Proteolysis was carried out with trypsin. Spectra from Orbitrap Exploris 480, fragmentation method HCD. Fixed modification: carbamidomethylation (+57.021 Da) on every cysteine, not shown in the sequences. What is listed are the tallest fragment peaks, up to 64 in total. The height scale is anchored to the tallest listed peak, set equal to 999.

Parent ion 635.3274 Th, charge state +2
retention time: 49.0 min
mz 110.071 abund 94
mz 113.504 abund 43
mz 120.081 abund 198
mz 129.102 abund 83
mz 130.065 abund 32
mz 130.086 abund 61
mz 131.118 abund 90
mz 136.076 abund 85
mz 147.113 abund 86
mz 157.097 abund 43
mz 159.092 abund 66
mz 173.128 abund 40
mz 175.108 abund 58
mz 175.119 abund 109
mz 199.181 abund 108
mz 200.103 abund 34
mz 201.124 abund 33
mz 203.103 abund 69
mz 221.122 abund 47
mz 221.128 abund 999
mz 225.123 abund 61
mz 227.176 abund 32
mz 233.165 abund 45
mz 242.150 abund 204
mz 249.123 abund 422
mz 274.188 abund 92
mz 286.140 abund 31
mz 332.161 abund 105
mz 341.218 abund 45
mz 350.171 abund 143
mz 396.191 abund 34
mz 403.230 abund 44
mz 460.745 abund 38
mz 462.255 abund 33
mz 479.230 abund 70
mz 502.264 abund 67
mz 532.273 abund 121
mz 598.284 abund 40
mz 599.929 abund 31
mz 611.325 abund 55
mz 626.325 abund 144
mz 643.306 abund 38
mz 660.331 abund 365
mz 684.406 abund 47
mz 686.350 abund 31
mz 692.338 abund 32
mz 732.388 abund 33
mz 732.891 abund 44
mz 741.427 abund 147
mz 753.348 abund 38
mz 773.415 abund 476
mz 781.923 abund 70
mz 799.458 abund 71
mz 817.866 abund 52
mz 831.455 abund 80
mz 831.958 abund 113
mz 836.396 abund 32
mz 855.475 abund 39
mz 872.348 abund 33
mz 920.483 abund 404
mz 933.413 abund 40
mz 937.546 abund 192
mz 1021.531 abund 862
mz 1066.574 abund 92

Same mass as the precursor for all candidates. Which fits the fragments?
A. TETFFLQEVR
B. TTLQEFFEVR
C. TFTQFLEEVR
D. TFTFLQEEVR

The answer is D, TFTFLQEEVR.

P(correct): 99%
Identified fragments: 175.12 (y1 +R); 274.19 (y2 +V); 403.23 (y3 +E); 532.27 (y4 +E); 660.33 (y5 +Q); 773.42 (y6 +L); 920.48 (y7 +F); 460.75 (y7^2+); 1021.53 (y8 +T); 249.12 (b2 +TF); 350.17 (b3 +T); 643.31 (y5-17); 502.26 (y8-18^2+); 332.16 (b3-18); 479.23 (b4-18); 221.13 (a2); 626.33 (p-18^2+); 396.19 (int(FTF)); 120.08 (immonium F)
Likely interfering peptide: LQVVLEHM[Oxidation]PVGPDAILR, 3+, precursor 635.02. Ions: 242.15 (b2); 341.22 (b3); 684.41 (y6); 741.43 (y7); 937.55 (y9)